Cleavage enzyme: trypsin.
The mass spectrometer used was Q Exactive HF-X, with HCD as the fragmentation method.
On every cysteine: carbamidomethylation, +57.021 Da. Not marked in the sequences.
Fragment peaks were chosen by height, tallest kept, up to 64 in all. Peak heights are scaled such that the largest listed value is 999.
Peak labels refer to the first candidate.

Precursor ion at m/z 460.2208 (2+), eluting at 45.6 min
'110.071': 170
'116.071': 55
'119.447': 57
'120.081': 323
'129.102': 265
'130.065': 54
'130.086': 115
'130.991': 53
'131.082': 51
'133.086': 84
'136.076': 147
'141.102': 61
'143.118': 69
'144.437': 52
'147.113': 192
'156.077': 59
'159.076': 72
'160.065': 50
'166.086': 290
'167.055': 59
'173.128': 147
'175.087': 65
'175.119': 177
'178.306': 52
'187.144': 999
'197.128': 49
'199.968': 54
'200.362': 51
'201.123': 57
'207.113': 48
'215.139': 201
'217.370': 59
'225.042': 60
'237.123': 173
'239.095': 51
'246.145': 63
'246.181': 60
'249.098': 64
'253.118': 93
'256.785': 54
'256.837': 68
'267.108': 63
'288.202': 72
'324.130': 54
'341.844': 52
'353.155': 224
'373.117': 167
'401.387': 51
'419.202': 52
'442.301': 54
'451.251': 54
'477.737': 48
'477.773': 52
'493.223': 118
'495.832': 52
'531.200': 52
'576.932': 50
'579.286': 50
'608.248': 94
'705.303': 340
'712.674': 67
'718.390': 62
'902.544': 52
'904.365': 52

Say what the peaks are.
  147.11 y(1)+
  493.22 y(3)+
  608.25 y(4)+
  705.30 y(5)+
  353.16 y(5)++
  215.14 b(2)+
  129.10 y(1)-H2O+
  130.09 y(1)-NH3+
  197.13 b(2)-H2O+
  187.14 a(2)+
  373.12 PDC internal

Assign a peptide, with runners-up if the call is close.
TIPDCWK
Estimated confidence: probable

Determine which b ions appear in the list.
b2.

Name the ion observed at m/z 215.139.
m/z 215.139 is identified as b(2)+, representing the first 2 residues (TI), charge 1+.

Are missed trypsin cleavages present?
It has none.